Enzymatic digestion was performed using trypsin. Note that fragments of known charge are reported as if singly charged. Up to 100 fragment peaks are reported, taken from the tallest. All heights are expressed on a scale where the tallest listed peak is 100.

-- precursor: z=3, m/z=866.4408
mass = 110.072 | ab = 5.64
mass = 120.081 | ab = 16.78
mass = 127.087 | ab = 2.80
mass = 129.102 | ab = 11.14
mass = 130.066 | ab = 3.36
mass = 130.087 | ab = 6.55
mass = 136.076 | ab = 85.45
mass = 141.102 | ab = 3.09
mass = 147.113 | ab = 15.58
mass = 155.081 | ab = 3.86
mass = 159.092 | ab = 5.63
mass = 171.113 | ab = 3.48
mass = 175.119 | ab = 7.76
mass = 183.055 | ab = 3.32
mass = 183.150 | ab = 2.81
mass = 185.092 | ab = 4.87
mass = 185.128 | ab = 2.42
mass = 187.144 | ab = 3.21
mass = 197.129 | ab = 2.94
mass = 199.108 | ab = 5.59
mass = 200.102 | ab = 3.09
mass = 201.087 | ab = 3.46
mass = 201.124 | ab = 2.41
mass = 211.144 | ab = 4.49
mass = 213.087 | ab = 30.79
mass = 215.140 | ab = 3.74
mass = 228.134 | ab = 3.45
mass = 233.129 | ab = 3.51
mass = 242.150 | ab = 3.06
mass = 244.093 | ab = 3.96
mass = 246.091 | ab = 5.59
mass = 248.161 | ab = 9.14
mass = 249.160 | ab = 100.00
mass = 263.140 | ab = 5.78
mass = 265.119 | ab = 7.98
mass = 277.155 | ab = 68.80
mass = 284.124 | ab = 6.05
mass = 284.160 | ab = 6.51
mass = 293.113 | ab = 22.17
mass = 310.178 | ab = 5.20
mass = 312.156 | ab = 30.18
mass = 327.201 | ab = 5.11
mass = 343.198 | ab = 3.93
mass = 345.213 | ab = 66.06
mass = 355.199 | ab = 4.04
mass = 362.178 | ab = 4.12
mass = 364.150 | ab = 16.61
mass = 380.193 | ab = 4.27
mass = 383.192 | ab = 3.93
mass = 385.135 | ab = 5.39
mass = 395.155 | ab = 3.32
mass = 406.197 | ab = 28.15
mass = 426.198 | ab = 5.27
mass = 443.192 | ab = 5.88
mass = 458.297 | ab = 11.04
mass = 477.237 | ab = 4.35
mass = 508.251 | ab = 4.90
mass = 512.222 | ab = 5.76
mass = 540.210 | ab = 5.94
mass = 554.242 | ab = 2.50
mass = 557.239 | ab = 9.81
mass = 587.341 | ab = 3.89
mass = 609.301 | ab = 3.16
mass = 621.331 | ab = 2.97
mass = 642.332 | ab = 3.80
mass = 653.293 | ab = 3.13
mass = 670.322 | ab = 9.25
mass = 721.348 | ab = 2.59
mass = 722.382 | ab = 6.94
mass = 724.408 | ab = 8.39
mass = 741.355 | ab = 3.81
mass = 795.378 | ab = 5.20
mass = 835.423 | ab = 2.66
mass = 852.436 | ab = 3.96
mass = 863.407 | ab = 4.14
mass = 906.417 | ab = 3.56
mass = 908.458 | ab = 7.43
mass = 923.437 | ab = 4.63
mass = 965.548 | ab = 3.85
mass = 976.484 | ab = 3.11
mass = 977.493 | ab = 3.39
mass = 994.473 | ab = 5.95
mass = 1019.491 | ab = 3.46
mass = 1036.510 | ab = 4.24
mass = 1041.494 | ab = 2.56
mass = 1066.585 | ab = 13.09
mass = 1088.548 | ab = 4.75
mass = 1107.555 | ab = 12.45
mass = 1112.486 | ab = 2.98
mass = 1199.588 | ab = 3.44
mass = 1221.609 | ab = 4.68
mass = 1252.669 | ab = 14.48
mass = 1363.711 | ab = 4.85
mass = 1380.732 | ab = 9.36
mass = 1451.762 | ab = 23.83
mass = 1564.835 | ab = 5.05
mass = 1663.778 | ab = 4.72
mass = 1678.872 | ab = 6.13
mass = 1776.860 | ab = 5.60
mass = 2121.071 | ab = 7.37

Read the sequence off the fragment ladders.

Precursor: m/z 866.4408; charge: 3+; neutral mass: 2596.301 Da.

y series | from C-terminus | start H2O + H+ (19.018):
y1 147.113: +128.095 = K
y2 248.161: +101.048 = T
y3 345.213: +97.052 = P
y4 458.297: +113.084 = L/I
y5 587.341: +129.044 = E
y6 724.408: +137.067 = H
y8 965.548: +241.140 = possibly L/I + Q (order not shown)
y9 1066.585: +101.037 = T
y10 1252.669: +186.084 = W
y11 1380.732: +128.063 = Q
y12 1451.762: +71.030 = A
y13 1564.835: +113.073 = L/I
y14 1678.872: +114.037 = N
y(n) 2121.071: +442.199 = an open gap
From the final y ion to the whole peptide (MH+): 476.24 = an open gap

b ions: N-terminus first, starting mass one proton (1.007):
b2 277.155: +276.148 = possibly L/I + Y (order not shown)
b3 406.197: +129.042 = E
b4 477.237: +71.040 = A

So far the sequence reads (276.148 Da)EA(442.199 Da)NLAQWT(241.140 Da)HELPTK, with masses in place of the unread parts. Each L may be isoleucine.

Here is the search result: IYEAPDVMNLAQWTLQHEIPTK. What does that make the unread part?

The gap of 276.148 is IY, calculated 276.147.
The gap of 442.199 is PDVM, calculated 442.189.
The gap of 241.140 is LQ, calculated 241.143.
Its calculated mass is 2596.300 Da, and the precursor gives 2596.301.

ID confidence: 0.99
Fragment assignments: H immonium (110.07), y1-H2O (129.10), y1-NH3 (130.09), Y immonium (136.08), y1 (147.11), W immonium (159.09), internal PT-CO (171.11), internal IP-CO (183.15), internal PD-CO (185.09), internal LA (185.13), internal TL-CO (187.14), internal TL-H2O (197.13), internal PT (199.11), internal AQ (200.10), internal EA (201.09), internal IP (211.14), internal PD (213.09), internal TL (215.14), internal NL (228.13), internal LQ (242.15), internal MN (246.09), y2 (248.16), a2 (249.16), internal YE-CO (265.12), b2 (277.16), internal APD (284.12), internal YE (293.11), internal PDV (312.16), y3-H2O (327.20), internal TLQ (343.20), y3 (345.21), internal YEA (364.15), internal HEI (380.19), internal APDV (383.19), b3 (406.20), y4 (458.30), b4 (477.24), internal LQHE (508.25), internal PDVMN (557.24), y5 (587.34), internal PDVMNL (670.32), y6 (724.41), y7-NH3 (835.42), y8 (965.55), y9 (1066.59), b11-H2O (1199.59), y10 (1252.67), y11-NH3 (1363.71), y11 (1380.73), y12 (1451.76), y13 (1564.84), y14 (1678.87), y18 (2121.07)